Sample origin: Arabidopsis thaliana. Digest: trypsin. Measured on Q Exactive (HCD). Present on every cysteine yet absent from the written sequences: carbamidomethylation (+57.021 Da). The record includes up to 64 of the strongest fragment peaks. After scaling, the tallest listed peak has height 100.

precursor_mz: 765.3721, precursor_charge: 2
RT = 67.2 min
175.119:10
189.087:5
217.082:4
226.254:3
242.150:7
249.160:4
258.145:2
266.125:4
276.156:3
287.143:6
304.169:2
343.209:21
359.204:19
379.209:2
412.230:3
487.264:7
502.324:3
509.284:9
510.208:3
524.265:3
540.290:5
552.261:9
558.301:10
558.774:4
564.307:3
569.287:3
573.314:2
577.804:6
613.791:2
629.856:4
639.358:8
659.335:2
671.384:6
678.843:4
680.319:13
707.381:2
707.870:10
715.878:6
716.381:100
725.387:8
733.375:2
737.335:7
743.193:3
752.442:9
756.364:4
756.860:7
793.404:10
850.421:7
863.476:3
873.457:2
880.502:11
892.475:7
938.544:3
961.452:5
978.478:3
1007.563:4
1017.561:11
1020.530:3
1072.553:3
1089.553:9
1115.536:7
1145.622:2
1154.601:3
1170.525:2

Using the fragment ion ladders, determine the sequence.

The precursor has m/z 765.3721 and charge 2+, which gives a neutral mass of 1528.730 Da.

y ladder from the C-terminus, baseline water + proton = 19.018:
y1 175.119: +156.101 = R
y3 343.209: +168.090 = a gap (could be A + P, in either order)
y4 510.208: +166.999 = S(+79.97)
y6 737.335: +227.127 = a gap (could be A + R, or L/I + N, or Q + V, in either order)
y7 850.421: +113.086 = L/I
y8 978.478: +128.057 = Q
y9 1115.536: +137.058 = H
Between the last y ion and the whole peptide (MH+): 414.20 = a stretch that the mass alone does not identify

Starting from a proton (1.007), the b series reads from the N-terminus:
b ion 287.143: +286.136 = a stretch that the mass alone does not identify
b ion 552.261: +265.118 = a gap (could be H + Q, in either order)
b ion 680.319: +128.058 = Q
b ion 793.404: +113.085 = L/I
b ion 892.475: +99.071 = V
b ion 1020.530: +128.055 = Q

Across the two ladders, b 287.143 to the complement of y 1115.536: 128.07 = Q

These steps get as far as [gap 286.136]QHQLVQS[Phospho][gap 168.090]R, leaving the gaps open. Mass does not tell L from I, so L stands for either.

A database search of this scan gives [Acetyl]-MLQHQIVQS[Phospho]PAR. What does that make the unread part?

The gap of 286.136 is [Acetyl]-ML, calculated 286.135.
The gap of 168.090 is PA, calculated 168.090.
Total: 1528.722 Da calculated, 1528.730 Da from the precursor.

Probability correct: 0.99
Marked peaks: y1 175.12 | internal LQ 242.15 | internal QH 266.13 | b2 287.14 | y3 343.21 | internal LQH 379.21 | y4-H3PO4 412.23 | y9-H3PO4 2+ 509.28 | y4 510.21 | a4 524.27 | y5-H3PO4 540.29 | b4 552.26 | y10-H3PO4 2+ 573.31 | y10-NH3 2+ 613.79 | y11-H3PO4 2+ 629.86 | y6-H3PO4 639.36 | y11 2+ 678.84 | b5 680.32 | prec-H3PO4 2+ 716.38 | y6 737.34 | y7-H3PO4 752.44 | prec-H2O 2+ 756.36 | prec-NH3 2+ 756.86 | b6 793.40 | y7 850.42 | y8-H3PO4 880.50 | b7 892.48 | y8-NH3 961.45 | y8 978.48 | y9-H3PO4 1017.56 | b8 1020.53 | b9-H3PO4 1089.55 | y9 1115.54 | y10-H3PO4 1145.62